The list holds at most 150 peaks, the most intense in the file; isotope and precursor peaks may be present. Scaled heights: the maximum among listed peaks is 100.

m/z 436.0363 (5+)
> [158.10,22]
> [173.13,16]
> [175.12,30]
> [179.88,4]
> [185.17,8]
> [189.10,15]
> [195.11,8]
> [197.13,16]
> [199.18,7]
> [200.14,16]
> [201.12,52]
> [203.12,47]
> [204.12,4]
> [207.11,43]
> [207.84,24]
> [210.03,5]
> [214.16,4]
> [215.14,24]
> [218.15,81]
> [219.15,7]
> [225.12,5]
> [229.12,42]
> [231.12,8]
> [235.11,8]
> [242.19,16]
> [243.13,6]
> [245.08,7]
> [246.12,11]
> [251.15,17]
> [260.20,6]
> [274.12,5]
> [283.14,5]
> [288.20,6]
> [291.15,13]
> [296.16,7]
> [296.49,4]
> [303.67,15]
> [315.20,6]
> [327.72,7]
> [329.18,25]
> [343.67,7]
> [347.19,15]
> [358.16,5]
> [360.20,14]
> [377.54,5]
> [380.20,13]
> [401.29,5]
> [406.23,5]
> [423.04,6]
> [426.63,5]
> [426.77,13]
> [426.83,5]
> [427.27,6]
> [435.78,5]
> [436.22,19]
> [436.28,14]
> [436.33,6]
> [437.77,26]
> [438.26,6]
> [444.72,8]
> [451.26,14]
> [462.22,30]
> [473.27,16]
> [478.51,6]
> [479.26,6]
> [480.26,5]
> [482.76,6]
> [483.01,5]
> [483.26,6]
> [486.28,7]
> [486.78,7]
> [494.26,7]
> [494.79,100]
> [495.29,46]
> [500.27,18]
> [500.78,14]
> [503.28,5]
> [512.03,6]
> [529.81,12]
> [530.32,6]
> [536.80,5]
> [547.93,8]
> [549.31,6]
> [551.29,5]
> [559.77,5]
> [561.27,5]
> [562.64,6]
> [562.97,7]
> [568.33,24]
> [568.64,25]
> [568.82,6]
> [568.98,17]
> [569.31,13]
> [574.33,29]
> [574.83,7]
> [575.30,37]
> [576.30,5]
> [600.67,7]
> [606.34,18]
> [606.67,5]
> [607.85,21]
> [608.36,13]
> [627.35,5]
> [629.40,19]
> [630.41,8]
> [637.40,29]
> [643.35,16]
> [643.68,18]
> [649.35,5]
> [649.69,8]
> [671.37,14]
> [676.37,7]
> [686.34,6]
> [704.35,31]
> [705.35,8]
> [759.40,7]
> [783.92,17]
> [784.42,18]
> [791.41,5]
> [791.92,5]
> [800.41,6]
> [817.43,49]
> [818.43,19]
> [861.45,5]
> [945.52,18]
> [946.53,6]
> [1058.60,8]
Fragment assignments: 347.19 is y3 | 462.22 is y4 | 575.30 is y5 | 704.35 is y6 | 817.43 is y7 | 945.52 is y8 | 473.27 is y8++ | 1058.60 is y9 | 529.81 is y9++ | 607.85 is y11++ | 676.37 is y12++ | 451.26 is y12+++ | 783.92 is y14++ | 568.64 is y15+++ | 606.34 is y16+++ | 649.35 is y17+++ | 231.12 is b2 | 559.77 is b10++ | 329.18 is y3-H2O | 686.34 is y6-H2O | 343.67 is y6-H2O++ | 800.41 is y7-NH3 | 671.37 is b12-H2O++ | 203.12 is a2 | 358.16 is int ELD | 204.12 is a2 isotope | 568.98 is y15+++ isotope | 569.31 is y15+++ 2nd isotope | 576.30 is y5 isotope | 606.67 is y16+++ isotope | 608.36 is y11++ isotope | 649.69 is y17+++ isotope | 705.35 is y6 isotope | 784.42 is y14++ isotope | 818.43 is y7 isotope | 946.53 is y8 isotope
Assignment: MVELHTNHGVIKLELDAEK, probability 0.90; MVELHTNHGVIKLELDEAK, probability 0.10
Two adjacent residues could be the other way round.
PTMs: none; Calculated monoisotopic mass: 2175.1358 Da; Share of listed intensity explained: 32%; Neutral mass: 2175.145 Da

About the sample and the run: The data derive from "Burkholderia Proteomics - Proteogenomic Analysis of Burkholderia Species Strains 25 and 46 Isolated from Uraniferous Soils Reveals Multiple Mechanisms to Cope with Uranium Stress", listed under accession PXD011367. Species of origin: Burkholderia sp. H5.7(2011). Conditions of this sample: strain: SRS-46; genome: SAMN08567954; material: cells; treatment: uranyl nitrate; dose: 1000 µM uranium; time: 1 day; medium: 4 M medium with 0.04% yeast extract. Digestion of the proteins employed trypsin. Data acquired on Q Exactive.